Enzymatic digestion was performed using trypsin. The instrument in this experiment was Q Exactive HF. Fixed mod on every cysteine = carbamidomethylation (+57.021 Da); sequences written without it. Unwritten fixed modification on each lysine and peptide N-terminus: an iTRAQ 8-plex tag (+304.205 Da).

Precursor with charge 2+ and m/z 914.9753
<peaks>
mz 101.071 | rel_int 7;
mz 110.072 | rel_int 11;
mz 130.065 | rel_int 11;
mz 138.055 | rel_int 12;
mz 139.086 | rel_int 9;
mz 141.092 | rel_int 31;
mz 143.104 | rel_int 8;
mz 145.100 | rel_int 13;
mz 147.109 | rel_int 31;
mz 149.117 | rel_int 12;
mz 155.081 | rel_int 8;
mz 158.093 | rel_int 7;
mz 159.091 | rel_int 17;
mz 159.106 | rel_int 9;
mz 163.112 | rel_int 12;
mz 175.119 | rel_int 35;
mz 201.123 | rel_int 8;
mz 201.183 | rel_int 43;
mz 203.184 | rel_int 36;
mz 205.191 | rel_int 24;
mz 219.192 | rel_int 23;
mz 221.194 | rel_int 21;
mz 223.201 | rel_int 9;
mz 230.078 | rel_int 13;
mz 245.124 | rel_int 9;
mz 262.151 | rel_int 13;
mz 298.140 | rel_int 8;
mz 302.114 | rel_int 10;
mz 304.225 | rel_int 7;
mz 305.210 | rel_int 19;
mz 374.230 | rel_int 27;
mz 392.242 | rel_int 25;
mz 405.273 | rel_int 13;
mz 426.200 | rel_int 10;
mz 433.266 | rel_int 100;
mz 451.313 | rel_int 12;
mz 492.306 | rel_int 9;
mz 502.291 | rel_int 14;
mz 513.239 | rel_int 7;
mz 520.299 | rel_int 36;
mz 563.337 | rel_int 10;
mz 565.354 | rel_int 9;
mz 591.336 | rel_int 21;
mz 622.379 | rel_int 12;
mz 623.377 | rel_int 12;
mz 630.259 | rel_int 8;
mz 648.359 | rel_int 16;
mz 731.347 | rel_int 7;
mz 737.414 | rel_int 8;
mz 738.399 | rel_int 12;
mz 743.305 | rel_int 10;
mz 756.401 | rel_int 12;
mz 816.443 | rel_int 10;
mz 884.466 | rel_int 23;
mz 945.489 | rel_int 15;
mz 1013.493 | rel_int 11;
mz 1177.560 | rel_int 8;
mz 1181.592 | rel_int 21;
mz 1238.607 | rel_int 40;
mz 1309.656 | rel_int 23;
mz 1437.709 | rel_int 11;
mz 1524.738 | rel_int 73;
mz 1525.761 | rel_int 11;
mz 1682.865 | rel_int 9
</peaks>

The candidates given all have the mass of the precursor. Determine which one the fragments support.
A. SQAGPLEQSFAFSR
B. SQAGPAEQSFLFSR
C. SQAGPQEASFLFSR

Choice B (SQAGPAEQSFLFSR). Counting the matched b and y ions gives 10 for A, 15 for B and 11 for C.

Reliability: confident, 99%
Fragment annotation: 1238.607 y11 | 520.299 b2 | 175.119 y1 | 392.242 b1 | 1309.656 y12 | 884.466 y7 | 1181.592 y10 | 591.336 b3 | 305.210 tag ion | 648.359 b4 | 945.489 b7 | 502.291 b2-H2O | 262.151 y2 | 738.399 y6-H2O | 756.401 y6 | 1437.709 y13 | 1013.493 y8 | 563.337 a3 | 426.200 internal-PAEQ | 816.443 b6 | 245.124 y2-NH3 | 492.306 a2 | 298.140 internal-PAE | 158.093 y1-NH3 | 101.071 Q immonium